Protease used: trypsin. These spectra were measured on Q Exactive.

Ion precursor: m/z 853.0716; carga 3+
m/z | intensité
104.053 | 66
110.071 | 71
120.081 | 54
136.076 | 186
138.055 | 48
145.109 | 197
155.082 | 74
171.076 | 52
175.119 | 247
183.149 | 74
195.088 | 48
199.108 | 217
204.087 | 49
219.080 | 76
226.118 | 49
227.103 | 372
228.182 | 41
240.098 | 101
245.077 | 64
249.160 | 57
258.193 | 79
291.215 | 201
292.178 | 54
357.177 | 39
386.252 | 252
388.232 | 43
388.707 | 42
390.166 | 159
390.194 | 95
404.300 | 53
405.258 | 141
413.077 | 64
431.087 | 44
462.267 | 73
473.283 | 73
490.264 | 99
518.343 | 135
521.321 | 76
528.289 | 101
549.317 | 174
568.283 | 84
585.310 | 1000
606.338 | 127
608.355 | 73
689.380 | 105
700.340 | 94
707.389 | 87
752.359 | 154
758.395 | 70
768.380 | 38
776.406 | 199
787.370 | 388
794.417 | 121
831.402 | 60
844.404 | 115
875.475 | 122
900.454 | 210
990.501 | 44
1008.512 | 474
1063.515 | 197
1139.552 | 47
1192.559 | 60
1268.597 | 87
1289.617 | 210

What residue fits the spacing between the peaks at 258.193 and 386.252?
The residue matching the gap of 128.059 is glutamine (Q), residue mass 128.059.

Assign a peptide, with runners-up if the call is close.
[iTRAQ4plex]-LQYGTSVDMEPEYISDGPQQR (99%)

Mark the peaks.
imm. M	104.053
imm. Y	136.076
cleaved tag	145.109
GP internal	155.082
y1	175.119
EP-CO internal	199.108
PQ internal	226.118
EP internal	227.103
b1	258.193
b2	386.252
PEY internal	390.166
a3	521.321
y4	528.289
b3	549.317
y5-NH3	568.283
y5	585.310
b4	606.338
b5-H2O	689.380
y6	700.340
b5	707.389
b6-H2O	776.406
y7	787.370
b6	794.417
b7-H2O	875.475
y8	900.454
b8-H2O	990.501
b8	1008.512
y9	1063.515
b9	1139.552
y10	1192.559
b10	1268.597
y11	1289.617